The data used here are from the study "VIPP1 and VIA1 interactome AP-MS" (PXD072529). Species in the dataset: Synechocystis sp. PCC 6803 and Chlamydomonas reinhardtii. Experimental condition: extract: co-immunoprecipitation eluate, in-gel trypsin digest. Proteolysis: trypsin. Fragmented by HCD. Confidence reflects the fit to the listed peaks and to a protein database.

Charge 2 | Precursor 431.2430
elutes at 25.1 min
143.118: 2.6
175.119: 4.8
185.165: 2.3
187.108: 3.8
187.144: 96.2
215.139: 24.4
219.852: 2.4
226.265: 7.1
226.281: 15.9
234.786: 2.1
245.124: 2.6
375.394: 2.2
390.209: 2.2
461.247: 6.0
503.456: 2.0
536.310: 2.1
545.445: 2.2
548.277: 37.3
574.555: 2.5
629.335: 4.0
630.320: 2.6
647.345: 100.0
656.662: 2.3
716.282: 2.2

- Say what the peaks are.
  647.345 = y6, 187.144 = a2, 548.277 = y5, 215.139 = b2, 461.247 = y4, 175.119 = y1, 629.335 = y6-H2O, 187.108 = int VS, 630.320 = y6-NH3, 245.124 = y2-NH3, 390.209 = y3

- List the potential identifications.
  TIVSAQSR
Conf.: confident

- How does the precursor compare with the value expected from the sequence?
  Expected m/z 431.2431; deviation -0.2 ppm.

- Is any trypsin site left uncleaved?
  Count: 0.